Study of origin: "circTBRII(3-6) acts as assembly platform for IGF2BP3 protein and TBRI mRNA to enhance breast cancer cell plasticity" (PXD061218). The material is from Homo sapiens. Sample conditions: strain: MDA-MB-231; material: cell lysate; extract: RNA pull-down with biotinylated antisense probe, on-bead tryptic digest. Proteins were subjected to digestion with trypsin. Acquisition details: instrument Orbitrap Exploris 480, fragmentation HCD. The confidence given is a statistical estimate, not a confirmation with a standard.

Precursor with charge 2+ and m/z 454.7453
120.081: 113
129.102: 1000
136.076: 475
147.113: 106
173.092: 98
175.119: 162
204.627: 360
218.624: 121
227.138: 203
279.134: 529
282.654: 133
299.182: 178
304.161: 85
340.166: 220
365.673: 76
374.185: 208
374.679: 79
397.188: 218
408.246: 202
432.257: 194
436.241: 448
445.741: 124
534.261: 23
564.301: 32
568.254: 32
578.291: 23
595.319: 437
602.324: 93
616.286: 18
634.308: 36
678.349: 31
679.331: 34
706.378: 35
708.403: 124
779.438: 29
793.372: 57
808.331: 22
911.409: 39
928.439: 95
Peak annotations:
immonium Y: 136.076
a(2): 173.092
y(1): 175.119
y(2): 304.161
y(3): 432.257
precursor-H2O^2: 445.741
y(4)-NH3: 578.291
y(4): 595.319
y(5): 708.403
y(6): 779.438
Candidate: EAIYKER
Reliability: very high, 99%
Modified residues: none; Mass error: -0.3 ppm; Matched intensity: 27%; Cleavages seen: 6 of 6; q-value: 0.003; From protein: ATP-dependent DNA/RNA helicase DHX36 (DHX36, Q9H2U1); Position in protein: 436-442; Organism: Homo sapiens; Measured neutral mass: 907.476 Da; Order not fixed by the main ion series: none